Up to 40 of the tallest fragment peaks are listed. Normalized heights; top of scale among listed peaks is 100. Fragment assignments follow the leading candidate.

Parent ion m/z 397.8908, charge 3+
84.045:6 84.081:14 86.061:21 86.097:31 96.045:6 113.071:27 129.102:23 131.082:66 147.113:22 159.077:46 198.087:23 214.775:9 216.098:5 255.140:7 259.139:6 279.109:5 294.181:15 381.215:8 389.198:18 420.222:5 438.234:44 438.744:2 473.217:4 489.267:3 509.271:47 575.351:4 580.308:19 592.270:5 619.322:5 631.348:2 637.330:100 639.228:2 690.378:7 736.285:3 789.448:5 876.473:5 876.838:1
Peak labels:
- 84.045: Imm-Q-NH3
- 84.081: Imm-K-NH3
- 86.097: Imm-L/I
- 129.102: y1-H2O
- 147.113: y1
- 438.744: y8++
- 489.267: y9++
- 575.351: y5
- 690.378: y6
- 789.448: y7
- 876.473: y8
Best candidate: LTTSVDTQKAK, 90%
Modifications: none; Bonds covered: 6 of 10; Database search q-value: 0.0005; Organism: Mus musculus; Precursor neutral mass: 1190.651 Da; Residues whose order the peaks leave open: L1-T2, T7-A10
Further peaks fit a co-eluting peptide: GTGAAGSFK [z=2] - b2 159.077, b3 216.098, y2 294.181, y3 381.215, y4 438.234, y5 509.271, y6 580.308, y7 637.330

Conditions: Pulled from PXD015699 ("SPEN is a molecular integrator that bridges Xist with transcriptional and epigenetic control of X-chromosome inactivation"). In terms of species, the sample is from Mus musculus. The sample: material: nuclear extract; extract: GFP-trap immunoprecipitate. The proteins had been digested by trypsin. Acquisition details: instrument Q Exactive HF-X, fragmentation HCD.